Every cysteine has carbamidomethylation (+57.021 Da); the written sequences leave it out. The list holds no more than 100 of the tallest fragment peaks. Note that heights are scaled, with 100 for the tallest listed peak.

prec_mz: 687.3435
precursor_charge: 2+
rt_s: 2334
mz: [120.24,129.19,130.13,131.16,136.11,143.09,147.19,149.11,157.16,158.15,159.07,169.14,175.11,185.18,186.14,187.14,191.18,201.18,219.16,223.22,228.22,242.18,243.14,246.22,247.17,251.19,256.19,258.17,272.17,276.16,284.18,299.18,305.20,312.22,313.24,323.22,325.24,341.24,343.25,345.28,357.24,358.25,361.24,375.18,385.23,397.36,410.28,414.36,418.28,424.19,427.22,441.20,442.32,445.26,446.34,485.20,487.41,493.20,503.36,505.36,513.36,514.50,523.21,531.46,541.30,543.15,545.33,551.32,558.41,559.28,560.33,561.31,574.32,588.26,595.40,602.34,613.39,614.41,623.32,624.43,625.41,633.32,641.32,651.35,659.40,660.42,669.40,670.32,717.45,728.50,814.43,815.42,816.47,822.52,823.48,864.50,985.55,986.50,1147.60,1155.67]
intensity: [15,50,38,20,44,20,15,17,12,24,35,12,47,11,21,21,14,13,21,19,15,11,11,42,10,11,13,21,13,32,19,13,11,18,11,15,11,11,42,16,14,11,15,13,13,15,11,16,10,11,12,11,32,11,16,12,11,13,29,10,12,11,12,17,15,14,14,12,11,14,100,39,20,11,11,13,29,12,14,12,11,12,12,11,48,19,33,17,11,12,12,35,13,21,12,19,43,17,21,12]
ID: FAGIGLSN(deam)TAEHR
Estimated confidence: 0.70
Alternatives: other 0.30
Assignments:
| m/z | ion |
|---|---|
| 175.11 | y1+ |
| 312.22 | y2+ |
| 441.20 | y3+ |
| 613.39 | y5+ |
| 728.50 | y6+ |
| 815.42 | y7+ |
| 985.55 | y9+ |
| 1155.67 | y11+ |
| 219.16 | b2+ |
| 276.16 | b3+ |
| 446.34 | b5+ |
| 559.28 | b6+ |
| 157.16 | y1-H2O+ |
| 158.15 | y1-NH3+ |
| 201.18 | b2-H2O+ |
| 258.17 | b3-H2O+ |
| 191.18 | a2+ |
| 361.24 | a4+ |
| 418.28 | a5+ |
| 614.41 | y5+ isotope |
| 816.47 | y7+ isotope |
| 986.50 | y9+ isotope |

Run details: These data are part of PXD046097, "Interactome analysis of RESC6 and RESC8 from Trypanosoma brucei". Species sampled: Trypanosoma brucei. Biotin labelling (100 µM, 20 min), mitochondrial isolation, streptavidin bead pulldown, SDS-aided on-bead precipitation and trypsin digestion; nano-LC on a 65 cm CSH C18 column, Orbitrap Fusion Lumos, DDA with HCD and ion trap MS2. Recorded for this sample: strain: procyclic form 29-13; material: mitochondrial extract; extract: streptavidin pulldown of biotinylated proteins; genotype: RESC8-TurboID, RESC14 RNAi. Proteolysis: trypsin. Spectra were recorded on Orbitrap Fusion Lumos using HCD fragmentation. MS2 resolution: low (0.5 m/z tolerance).